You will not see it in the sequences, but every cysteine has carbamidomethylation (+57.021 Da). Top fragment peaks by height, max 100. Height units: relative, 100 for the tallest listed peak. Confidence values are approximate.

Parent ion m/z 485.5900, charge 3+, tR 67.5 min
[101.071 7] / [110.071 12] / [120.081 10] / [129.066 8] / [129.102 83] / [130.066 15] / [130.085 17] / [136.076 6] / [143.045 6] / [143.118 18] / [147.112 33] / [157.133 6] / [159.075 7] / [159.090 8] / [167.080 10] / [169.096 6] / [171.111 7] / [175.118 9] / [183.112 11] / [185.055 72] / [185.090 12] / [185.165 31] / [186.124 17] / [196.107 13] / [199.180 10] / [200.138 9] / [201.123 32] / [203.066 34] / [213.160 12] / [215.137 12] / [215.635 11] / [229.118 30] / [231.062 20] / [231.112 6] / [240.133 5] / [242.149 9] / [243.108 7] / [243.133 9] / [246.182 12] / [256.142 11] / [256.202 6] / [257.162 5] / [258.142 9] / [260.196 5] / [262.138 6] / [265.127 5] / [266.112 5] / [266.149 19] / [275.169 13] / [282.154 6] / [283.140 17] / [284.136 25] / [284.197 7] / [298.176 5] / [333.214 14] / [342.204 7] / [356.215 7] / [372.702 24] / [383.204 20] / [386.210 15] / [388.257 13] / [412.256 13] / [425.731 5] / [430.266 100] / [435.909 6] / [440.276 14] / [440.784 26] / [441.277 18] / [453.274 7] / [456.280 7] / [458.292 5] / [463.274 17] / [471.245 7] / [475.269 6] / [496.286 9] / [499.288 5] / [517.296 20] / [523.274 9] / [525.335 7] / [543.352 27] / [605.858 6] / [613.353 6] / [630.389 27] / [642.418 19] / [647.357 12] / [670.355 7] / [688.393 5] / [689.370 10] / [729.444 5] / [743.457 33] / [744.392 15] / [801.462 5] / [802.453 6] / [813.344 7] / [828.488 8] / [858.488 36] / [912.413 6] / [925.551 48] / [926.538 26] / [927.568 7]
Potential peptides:
- DDNGKPWVLPSVK (very high)
Mods: none
Formula: C66H103N17O20
Bond coverage: 9 of 12
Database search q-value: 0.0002
Measured neutral mass: 1453.748 Da
Order not fixed by the main ion series: N3-K5
Peak annotations:
| m/z | ion |
|---|---|
| 147.112 | y1 |
| 246.182 | y2 |
| 333.214 | y3 |
| 430.266 | y4 |
| 215.635 | y4²⁺ |
| 543.352 | y5 |
| 642.418 | y6 |
| 828.488 | y7 |
| 925.551 | y8 |
| 463.274 | y8²⁺ |
| 231.062 | b2 |
| 813.344 | b7 |
| 912.413 | b8 |
| 129.102 | y1-H2O |
| 130.085 | y1-NH3 |
| 412.256 | y4-H2O |
| 525.335 | y5-H2O |
| 203.066 | a2 |
| 298.176 | internal LPS |
| 383.204 | internal PWV |
| 159.090 | imm W |

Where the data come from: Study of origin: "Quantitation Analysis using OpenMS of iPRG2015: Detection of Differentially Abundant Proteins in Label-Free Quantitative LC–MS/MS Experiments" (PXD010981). Organism: Saccharomyces cerevisiae. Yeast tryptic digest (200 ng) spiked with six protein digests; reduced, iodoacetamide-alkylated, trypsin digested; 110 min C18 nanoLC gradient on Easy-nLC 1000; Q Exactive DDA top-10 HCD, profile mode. Recorded for this sample: strain: S288c (ATCC 204508); material: tryptic digest of whole cells with spiked-in protein digests; spike-in mixture: sample 1. Protease: trypsin. Instrument used: Q Exactive. Fragmentation used: HCD.